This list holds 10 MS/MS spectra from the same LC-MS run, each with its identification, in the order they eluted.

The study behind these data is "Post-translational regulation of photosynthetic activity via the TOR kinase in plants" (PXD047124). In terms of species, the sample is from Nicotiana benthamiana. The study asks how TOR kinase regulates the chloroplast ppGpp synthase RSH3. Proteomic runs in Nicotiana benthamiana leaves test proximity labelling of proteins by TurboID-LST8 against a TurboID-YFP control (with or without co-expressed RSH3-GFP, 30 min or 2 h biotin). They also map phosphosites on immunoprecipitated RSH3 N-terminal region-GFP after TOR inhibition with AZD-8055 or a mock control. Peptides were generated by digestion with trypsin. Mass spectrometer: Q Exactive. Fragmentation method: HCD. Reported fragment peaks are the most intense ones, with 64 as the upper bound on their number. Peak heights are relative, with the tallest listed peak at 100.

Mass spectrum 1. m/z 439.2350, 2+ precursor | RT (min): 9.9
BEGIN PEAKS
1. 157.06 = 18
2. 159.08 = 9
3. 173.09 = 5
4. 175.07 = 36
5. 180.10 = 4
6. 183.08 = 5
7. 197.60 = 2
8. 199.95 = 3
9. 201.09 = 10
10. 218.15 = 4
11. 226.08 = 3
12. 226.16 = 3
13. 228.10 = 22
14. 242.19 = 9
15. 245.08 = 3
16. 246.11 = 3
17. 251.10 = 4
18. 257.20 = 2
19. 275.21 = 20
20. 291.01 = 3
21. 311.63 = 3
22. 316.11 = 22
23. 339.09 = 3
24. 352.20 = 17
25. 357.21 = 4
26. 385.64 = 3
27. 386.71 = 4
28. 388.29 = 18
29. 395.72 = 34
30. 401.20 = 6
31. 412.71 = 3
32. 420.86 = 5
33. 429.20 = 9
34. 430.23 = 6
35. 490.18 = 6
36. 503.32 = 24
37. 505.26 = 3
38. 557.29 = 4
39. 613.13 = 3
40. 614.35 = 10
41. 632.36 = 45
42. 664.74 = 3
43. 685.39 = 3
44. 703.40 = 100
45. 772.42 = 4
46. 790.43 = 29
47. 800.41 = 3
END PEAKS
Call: SSAEDLKK
Match probability: 99%
Calculated monoisotopic mass: 876.4553 Da; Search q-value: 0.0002; Order not fixed by the main ion series: none
Identified fragments: [(157.06, "b2-H2O"), (159.08, "internal-SA"), (173.09, "internal-AE-CO"), (175.07, "b2"), (183.08, "internal-AE-H2O"), (201.09, "internal-AE"), (228.10, "b3-H2O"), (242.19, "internal-LK"), (245.08, "internal-ED"), (246.11, "b3"), (257.20, "y2-H2O"), (275.21, "y2"), (316.11, "internal-AED"), (352.20, "y6 2+"), (357.21, "internal-DLK"), (386.71, "y7-H2O 2+"), (388.29, "y3"), (395.72, "y7 2+"), (429.20, "internal-AEDL"), (430.23, "precursor-H2O 2+"), (490.18, "b5"), (503.32, "y4"), (614.35, "y5-H2O"), (632.36, "y5"), (685.39, "y6-H2O"), (703.40, "y6"), (772.42, "y7-H2O"), (790.43, "y7")]

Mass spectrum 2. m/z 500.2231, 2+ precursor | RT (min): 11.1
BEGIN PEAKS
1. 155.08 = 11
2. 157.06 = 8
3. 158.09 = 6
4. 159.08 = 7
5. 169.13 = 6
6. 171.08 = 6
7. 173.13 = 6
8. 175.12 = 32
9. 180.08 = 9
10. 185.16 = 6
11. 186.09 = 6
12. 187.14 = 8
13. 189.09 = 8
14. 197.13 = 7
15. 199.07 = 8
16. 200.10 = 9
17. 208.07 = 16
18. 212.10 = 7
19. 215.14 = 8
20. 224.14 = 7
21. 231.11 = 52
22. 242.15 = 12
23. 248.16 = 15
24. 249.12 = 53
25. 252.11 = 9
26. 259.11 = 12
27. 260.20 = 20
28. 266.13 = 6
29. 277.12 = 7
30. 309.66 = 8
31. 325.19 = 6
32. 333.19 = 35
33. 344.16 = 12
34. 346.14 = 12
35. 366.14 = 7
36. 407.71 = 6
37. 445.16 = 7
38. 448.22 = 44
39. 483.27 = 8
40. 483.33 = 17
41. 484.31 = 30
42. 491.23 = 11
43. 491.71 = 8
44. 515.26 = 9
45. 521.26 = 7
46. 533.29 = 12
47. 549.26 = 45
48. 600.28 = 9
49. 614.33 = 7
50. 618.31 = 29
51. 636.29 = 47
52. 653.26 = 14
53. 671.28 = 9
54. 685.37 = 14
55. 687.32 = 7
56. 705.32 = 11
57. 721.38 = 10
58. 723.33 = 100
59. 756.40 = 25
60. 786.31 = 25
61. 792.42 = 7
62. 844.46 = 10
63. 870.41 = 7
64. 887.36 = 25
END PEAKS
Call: EFSSTDSAR
Match probability: 99%
Calculated monoisotopic mass: 998.4305 Da; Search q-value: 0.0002; Order not fixed by the main ion series: S7-A8
Identified fragments: [(158.09, "y1-NH3"), (159.08, "internal-SA"), (171.08, "internal-ST-H2O"), (175.12, "y1"), (189.09, "internal-ST"), (249.12, "a2"), (259.11, "b2-H2O"), (266.13, "y5-H2O 2+"), (277.12, "b2"), (333.19, "y3"), (346.14, "b3-H2O"), (448.22, "y4"), (491.71, "precursor-NH3 2+"), (549.26, "y5"), (636.29, "y6"), (705.32, "y7-H2O"), (723.33, "y7"), (870.41, "y8")]

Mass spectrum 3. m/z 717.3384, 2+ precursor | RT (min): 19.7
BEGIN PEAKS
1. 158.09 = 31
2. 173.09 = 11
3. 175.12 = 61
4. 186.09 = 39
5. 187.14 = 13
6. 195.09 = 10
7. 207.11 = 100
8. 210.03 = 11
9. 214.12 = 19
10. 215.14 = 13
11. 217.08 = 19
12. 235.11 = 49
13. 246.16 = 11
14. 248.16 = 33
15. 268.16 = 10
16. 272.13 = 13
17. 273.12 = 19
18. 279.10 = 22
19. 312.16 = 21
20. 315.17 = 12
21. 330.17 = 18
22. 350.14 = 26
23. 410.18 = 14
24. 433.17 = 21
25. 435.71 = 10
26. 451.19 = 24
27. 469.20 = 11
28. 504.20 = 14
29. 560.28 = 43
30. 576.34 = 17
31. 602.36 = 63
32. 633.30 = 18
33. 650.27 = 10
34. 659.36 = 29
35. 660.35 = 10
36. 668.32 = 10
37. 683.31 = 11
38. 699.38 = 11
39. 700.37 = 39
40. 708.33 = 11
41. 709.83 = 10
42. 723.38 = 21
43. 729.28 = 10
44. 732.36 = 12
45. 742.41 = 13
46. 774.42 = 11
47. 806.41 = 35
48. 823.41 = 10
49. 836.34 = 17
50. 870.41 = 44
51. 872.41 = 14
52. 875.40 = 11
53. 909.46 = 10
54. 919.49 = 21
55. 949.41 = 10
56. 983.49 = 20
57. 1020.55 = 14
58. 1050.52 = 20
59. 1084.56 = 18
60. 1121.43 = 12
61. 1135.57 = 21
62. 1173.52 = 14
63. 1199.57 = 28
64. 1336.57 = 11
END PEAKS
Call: AYDTIM[Oxidation]M[Oxidation]SQLTK
Match probability: 99%
Calculated monoisotopic mass: 1432.6578 Da; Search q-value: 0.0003; Order not fixed by the main ion series: A1-Y2, S8-L10, T11-K12
Identified fragments: [(207.11, "a2"), (235.11, "b2"), (248.16, "y2"), (312.16, "internal-DTI-H2O"), (330.17, "internal-DTI"), (350.14, "b3"), (433.17, "b4-H2O"), (435.71, "y7 2+"), (451.19, "b4"), (576.34, "y5"), (708.33, "precursor-H2O 2+"), (723.38, "y6"), (806.41, "y7-CH4SO"), (870.41, "y7"), (919.49, "y8-CH4SO"), (983.49, "y8"), (1020.55, "y9-CH4SO"), (1084.56, "y9"), (1135.57, "y10-CH4SO"), (1199.57, "y10")]

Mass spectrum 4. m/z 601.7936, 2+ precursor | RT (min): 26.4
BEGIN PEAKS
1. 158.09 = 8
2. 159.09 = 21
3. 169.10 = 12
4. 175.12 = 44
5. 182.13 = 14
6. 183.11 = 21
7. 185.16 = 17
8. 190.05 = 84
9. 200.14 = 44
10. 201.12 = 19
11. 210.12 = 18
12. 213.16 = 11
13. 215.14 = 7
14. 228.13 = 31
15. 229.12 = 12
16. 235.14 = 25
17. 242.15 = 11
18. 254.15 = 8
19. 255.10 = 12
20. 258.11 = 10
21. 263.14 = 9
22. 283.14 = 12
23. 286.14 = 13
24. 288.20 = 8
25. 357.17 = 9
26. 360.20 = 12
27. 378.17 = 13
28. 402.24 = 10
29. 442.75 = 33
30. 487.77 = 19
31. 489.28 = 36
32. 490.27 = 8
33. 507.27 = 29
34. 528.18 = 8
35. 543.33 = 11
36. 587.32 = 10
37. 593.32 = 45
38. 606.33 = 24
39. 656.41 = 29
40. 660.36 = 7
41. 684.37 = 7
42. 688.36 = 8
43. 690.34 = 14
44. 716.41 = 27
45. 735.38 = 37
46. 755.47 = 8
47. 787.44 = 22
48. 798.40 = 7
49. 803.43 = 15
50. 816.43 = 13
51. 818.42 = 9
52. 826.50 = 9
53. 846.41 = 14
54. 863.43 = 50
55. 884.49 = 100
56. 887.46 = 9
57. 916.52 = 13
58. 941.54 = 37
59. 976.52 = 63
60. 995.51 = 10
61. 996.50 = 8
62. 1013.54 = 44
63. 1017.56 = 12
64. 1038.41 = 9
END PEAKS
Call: [Acetyl]-M[Oxidation]EPANLSNLR
Match probability: 99%
Calculated monoisotopic mass: 1201.5761 Da; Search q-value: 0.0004; Order not fixed by the main ion series: N5-L6
Identified fragments: [(158.09, "y1-NH3"), (175.12, "y1"), (190.05, "b1"), (255.10, "b2-CH4SO"), (283.14, "internal-PAN"), (288.20, "y2"), (402.24, "y3"), (442.75, "y8 2+"), (489.28, "y4"), (716.41, "y6"), (787.44, "y7"), (884.49, "y8"), (996.50, "y9-NH3"), (1013.54, "y9")]

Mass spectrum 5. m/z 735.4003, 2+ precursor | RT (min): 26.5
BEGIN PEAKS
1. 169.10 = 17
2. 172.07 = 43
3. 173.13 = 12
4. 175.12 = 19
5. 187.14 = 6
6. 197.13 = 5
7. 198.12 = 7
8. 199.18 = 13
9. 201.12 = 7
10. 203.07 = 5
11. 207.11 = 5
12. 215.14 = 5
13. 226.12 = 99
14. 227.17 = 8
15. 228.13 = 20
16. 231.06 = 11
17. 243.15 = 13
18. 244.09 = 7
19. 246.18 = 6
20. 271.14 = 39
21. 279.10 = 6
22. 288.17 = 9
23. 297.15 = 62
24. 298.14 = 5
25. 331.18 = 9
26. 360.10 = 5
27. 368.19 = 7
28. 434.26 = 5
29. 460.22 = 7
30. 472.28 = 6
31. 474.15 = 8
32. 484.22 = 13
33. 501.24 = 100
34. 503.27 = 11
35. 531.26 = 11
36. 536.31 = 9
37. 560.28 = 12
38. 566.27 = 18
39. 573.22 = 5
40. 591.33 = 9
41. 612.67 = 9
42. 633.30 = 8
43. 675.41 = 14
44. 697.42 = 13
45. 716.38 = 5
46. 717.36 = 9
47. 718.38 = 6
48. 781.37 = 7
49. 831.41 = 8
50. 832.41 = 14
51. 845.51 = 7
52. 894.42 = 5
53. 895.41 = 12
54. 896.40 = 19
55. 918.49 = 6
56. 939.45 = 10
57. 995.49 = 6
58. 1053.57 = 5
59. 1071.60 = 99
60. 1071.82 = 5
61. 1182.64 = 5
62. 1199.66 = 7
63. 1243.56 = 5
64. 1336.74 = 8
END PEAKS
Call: GNVQPEAVLQTVSK
Match probability: 90%
Calculated monoisotopic mass: 1468.7886 Da; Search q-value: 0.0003; Order not fixed by the main ion series: G1-N2, P5-E6, A7-V8, L9-Q10, T11-K14
Identified fragments: [(172.07, "b2"), (243.15, "a3"), (271.14, "b3"), (434.26, "y4"), (536.31, "y10 2+"), (591.33, "y11-H2O 2+"), (675.41, "y6"), (845.51, "y8"), (1071.60, "y10"), (1182.64, "y11-NH3"), (1199.66, "y11")]

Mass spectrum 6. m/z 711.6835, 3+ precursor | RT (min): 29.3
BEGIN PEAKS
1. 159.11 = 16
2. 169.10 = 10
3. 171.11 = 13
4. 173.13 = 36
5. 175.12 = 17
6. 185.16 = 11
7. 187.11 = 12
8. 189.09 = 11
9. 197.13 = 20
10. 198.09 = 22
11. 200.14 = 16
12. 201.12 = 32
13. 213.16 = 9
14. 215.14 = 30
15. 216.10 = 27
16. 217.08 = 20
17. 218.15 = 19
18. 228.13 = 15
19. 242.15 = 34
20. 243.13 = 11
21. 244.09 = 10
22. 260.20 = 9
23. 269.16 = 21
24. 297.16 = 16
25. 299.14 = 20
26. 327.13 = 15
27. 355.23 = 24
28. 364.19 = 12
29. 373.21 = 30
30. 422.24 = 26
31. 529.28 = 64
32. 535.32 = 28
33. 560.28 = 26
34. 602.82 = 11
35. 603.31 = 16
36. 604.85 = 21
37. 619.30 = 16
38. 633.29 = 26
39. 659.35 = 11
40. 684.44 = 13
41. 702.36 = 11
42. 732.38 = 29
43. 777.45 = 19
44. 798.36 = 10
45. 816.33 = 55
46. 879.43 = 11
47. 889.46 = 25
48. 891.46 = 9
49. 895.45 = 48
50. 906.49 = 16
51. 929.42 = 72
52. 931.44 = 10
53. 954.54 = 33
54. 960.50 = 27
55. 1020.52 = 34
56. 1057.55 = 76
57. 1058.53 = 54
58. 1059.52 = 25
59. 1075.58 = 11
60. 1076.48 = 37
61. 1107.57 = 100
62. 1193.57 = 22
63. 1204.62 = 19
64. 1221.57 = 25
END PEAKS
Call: KGEEENEIFPAGDQSEILK
Match probability: 90%
Calculated monoisotopic mass: 2132.0273 Da; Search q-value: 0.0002; Order not fixed by the main ion series: K1-E7, G12-I17, L18-K19
Identified fragments: [(169.10, "b2-NH3"), (244.09, "internal-AGD"), (260.20, "y2"), (297.16, "b3-H2O"), (529.28, "y10 2+"), (602.82, "y11 2+"), (603.31, "y11 2+ M+1"), (659.35, "y12 2+"), (816.33, "b7"), (889.46, "y8"), (929.42, "b8"), (960.50, "y9"), (1057.55, "y10"), (1076.48, "b9"), (1204.62, "y11")]

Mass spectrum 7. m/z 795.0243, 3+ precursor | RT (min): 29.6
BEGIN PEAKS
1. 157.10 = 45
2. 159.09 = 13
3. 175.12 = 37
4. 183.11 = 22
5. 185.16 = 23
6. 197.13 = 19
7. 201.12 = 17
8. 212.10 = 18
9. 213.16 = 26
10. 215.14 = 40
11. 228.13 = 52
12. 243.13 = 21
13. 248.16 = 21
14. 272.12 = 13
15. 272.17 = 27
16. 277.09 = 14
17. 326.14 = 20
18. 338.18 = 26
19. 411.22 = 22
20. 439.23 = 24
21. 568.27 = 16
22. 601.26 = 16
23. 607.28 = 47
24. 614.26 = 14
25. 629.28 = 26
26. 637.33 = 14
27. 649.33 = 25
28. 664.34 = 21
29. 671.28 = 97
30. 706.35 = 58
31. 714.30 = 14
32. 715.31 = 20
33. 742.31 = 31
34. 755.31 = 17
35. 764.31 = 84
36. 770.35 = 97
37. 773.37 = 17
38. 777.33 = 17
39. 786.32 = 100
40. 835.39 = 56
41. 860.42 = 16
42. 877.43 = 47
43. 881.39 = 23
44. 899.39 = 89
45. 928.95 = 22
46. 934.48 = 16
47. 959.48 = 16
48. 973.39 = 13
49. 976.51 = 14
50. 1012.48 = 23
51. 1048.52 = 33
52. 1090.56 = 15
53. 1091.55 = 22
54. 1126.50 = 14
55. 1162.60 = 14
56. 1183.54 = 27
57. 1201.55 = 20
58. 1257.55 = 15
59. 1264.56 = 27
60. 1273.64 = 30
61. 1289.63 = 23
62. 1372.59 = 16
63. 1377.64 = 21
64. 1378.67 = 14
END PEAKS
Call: GVAPNNIEM[Oxidation]EEGNLEVGM[Oxidation]EYR
Match probability: 99%
Calculated monoisotopic mass: 2382.0468 Da; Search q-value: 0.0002; Order not fixed by the main ion series: G1-V2, P4-N5, N6-E11, G12-N13, M18-E19
Identified fragments: [(157.10, "b2"), (175.12, "y1"), (228.13, "b3"), (326.14, "internal-PNN"), (338.18, "y2"), (439.23, "b5"), (568.27, "internal-PNNIE"), (607.28, "y5-CH4SO"), (614.26, "y4"), (649.33, "b7-NH3"), (671.28, "y5"), (706.35, "y6-CH4SO"), (770.35, "y6"), (786.32, "y13-NH3 2+"), (835.39, "y7-CH4SO"), (899.39, "y7"), (1012.48, "y8"), (1183.54, "y10")]

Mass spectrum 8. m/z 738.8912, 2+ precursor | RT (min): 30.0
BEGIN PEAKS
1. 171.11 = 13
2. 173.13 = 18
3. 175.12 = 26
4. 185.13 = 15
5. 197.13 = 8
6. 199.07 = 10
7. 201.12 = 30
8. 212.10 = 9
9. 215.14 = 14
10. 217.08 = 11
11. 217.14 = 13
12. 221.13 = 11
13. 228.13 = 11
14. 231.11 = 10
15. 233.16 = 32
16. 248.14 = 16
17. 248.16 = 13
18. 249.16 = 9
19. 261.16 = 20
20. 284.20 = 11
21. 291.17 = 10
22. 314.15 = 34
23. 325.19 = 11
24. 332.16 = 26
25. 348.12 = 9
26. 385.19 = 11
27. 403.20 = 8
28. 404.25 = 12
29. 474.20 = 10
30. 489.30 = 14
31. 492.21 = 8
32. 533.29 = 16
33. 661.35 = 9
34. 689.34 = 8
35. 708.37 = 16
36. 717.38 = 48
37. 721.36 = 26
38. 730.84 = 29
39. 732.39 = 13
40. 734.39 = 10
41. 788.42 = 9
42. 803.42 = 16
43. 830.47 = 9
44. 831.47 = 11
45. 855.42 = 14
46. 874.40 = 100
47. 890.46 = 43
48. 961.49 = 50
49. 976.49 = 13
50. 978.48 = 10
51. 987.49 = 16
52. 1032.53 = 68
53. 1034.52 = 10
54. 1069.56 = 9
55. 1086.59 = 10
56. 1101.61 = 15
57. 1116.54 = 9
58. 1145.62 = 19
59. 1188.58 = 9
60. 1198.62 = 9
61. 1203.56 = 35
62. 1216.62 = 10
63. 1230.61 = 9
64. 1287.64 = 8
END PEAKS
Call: LSMIAASAAQELGSK
Match probability: 99%
Calculated monoisotopic mass: 1475.7654 Da; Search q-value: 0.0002; Order not fixed by the main ion series: L1-S2, G13-K15
Identified fragments: [(173.13, "a2"), (201.12, "b2"), (291.17, "y3"), (314.15, "b3-H2O"), (332.16, "b3"), (403.20, "internal-SMIA"), (404.25, "y4"), (533.29, "y5"), (661.35, "y6"), (732.39, "y7"), (803.42, "y8"), (890.46, "y9"), (961.49, "y10"), (1032.53, "y11"), (1145.62, "y12")]

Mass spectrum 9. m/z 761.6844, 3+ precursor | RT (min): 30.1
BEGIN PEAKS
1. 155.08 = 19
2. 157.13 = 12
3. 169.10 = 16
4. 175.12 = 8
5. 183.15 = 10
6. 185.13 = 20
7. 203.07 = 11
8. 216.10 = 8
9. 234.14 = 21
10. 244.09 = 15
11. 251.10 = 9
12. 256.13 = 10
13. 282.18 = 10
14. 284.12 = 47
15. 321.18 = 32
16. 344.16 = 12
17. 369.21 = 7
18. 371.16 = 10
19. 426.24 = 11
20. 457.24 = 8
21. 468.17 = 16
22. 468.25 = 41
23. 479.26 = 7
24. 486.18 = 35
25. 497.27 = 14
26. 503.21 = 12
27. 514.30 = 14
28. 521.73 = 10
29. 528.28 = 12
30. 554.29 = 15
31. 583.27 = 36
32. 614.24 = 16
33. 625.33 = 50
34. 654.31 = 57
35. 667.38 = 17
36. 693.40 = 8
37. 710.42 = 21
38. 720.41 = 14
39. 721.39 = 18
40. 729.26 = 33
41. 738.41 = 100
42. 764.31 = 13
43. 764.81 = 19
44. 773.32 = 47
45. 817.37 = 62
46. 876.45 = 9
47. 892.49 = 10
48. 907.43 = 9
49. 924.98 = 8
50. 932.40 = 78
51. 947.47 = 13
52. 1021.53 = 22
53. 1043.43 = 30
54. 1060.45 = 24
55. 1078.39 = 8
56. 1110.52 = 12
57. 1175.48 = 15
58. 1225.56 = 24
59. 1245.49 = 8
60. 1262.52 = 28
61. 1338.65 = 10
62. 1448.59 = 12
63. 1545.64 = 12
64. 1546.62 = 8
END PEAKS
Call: APISQQLPGESDQDYADFSSK
Match probability: 99%
Calculated monoisotopic mass: 2282.0339 Da; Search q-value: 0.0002; Order not fixed by the main ion series: A1-P2, S20-K21
Identified fragments: [(155.08, "internal-PG"), (169.10, "b2"), (203.07, "internal-SD"), (216.10, "internal-SQ"), (234.14, "y2"), (244.09, "internal-DQ"), (282.18, "b3"), (284.12, "internal-PGE"), (321.18, "y3"), (344.16, "internal-SQQ"), (369.21, "b4"), (371.16, "internal-PGES"), (426.24, "internal-PISQ"), (457.24, "internal-ISQQ"), (468.25, "y4"), (479.26, "b5-H2O"), (486.18, "internal-PGESD"), (497.27, "b5"), (521.73, "y9-H2O 2+"), (554.29, "internal-PISQQ"), (583.27, "y5"), (614.24, "internal-PGESDQ"), (625.33, "b6"), (654.31, "y6"), (667.38, "internal-PISQQL"), (710.42, "a7"), (720.41, "b7-H2O"), (721.39, "b7-NH3"), (738.41, "b7"), (764.31, "y14-H2O 2+"), (764.81, "y14-NH3 2+"), (773.32, "y14 2+"), (817.37, "y7"), (892.49, "b9"), (932.40, "y8"), (1021.53, "b10"), (1043.43, "y9-NH3"), (1060.45, "y9"), (1175.48, "y10"), (1245.49, "y11-NH3"), (1262.52, "y11"), (1448.59, "y13"), (1545.64, "y14")]

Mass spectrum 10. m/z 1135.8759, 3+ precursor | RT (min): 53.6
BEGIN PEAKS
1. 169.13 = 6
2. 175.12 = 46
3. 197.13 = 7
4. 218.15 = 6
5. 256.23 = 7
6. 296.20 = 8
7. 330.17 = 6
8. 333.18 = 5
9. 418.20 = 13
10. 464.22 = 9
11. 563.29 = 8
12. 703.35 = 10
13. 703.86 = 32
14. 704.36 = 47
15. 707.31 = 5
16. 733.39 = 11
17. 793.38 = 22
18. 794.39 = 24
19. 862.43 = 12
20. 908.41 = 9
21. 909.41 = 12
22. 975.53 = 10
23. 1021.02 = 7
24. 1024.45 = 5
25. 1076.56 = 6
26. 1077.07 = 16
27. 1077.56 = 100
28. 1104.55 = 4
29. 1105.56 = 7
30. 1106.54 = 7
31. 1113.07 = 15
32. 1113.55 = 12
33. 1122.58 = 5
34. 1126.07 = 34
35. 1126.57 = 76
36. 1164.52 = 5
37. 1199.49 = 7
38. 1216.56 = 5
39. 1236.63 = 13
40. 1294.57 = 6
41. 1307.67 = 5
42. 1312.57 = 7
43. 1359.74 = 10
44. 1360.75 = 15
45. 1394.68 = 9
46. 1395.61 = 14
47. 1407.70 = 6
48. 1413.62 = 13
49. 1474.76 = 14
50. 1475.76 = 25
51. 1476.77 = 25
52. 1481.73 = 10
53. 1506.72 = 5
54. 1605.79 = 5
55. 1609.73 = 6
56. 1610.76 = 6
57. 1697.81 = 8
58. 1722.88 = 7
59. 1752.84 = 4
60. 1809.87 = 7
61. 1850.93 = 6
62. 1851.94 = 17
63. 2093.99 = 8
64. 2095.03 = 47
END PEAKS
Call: LTVGPPEDDC[Carbamidomethyl]DITPVVSESSANFIEGLVMDAK
Match probability: 99%
Calculated monoisotopic mass: 3404.6004 Da; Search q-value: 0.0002; Order not fixed by the main ion series: L1-D11, P14-V15, G26-L27, A31-K32
Identified fragments: [(197.13, "b2-H2O"), (218.15, "y2"), (296.20, "b3-H2O"), (330.17, "internal-DIT"), (333.18, "y3"), (464.22, "y4"), (563.29, "y5"), (733.39, "y7"), (862.43, "y8"), (975.53, "y9"), (1105.56, "y10-NH3"), (1122.58, "y10"), (1199.49, "b11"), (1236.63, "y11"), (1294.57, "b12-H2O"), (1307.67, "y12"), (1312.57, "b12"), (1394.68, "y13"), (1395.61, "b13-H2O"), (1413.62, "b13"), (1481.73, "y14"), (1609.73, "b15"), (1610.76, "y15"), (1697.81, "y16")]